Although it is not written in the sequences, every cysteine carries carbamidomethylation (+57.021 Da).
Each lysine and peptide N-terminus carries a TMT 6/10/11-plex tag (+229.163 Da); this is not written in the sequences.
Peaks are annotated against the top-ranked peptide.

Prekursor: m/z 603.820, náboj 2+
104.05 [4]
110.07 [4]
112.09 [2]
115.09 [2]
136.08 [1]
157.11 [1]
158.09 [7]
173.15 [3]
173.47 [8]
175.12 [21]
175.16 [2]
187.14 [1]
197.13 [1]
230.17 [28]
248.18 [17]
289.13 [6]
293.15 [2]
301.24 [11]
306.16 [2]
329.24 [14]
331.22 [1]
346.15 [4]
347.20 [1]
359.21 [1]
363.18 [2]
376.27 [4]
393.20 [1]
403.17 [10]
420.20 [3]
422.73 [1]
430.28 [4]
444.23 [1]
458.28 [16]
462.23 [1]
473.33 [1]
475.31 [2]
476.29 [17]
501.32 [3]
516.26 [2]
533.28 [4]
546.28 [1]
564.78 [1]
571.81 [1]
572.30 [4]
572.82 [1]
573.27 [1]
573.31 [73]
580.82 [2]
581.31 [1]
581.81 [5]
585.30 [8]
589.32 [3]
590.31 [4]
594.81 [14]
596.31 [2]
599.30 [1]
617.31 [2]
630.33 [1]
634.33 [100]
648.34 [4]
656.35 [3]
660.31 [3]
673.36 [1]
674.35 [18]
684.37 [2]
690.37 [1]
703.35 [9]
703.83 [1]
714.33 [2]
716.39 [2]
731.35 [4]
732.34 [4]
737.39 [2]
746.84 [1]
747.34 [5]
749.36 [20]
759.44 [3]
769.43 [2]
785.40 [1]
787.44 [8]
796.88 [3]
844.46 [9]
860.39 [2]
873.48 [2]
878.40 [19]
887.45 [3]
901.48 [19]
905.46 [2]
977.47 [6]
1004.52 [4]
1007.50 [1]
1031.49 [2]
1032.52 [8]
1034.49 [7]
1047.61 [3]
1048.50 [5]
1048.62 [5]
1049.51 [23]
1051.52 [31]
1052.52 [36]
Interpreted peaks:
175.12 → y1
306.16 → y2
363.18 → y3
420.20 → y4
533.28 → y5
634.33 → y6
749.36 → y7
878.40 → y8
329.24 → b1
458.28 → b2
573.31 → b3
674.35 → b4
787.44 → b5
844.46 → b6
901.48 → b7
1032.52 → b8
157.11 → y1-18
158.09 → y1-17
289.13 → y2-17
346.15 → y3-17
403.17 → y4-17
516.26 → y5-17
617.31 → y6-17
731.35 → y7-18
732.34 → y7-17
860.39 → y8-18
656.35 → b4-18
769.43 → b5-18
301.24 → a1
430.28 → a2
759.44 → a5
873.48 → a7
1004.52 → a8
594.81 → precursor-18^2+
104.05 → imm(M)
112.09 → imm(R-17)
230.17 → intact tag
Best candidate: VEN(deam)TIGGMR
Probability correct: 99%
Modified residues: deamidation on N3
Cleavages seen: 8 of 8
From protein: Citrate synthase (CTHT_0010810, G0S0Q0)
Residues: 68-76
Protein's organism: Chaetomium thermophilum
Precursor neutral mass: 1205.625 Da
Order not shown by the fragments: none

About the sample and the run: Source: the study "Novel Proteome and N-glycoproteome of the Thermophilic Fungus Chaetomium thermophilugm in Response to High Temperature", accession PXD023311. Sample organism: Thermochaetoides thermophila. Sample conditions: strain: CGMCC 3.17990; material: mycelium; medium: CCM medium; time: 3 days growth; temperature: 30, 50 and 55 °C mixed in one TMT set; fraction: 9. Proteolytic enzyme: trypsin. Precursors were fragmented using HCD; instrument: Q Exactive Plus.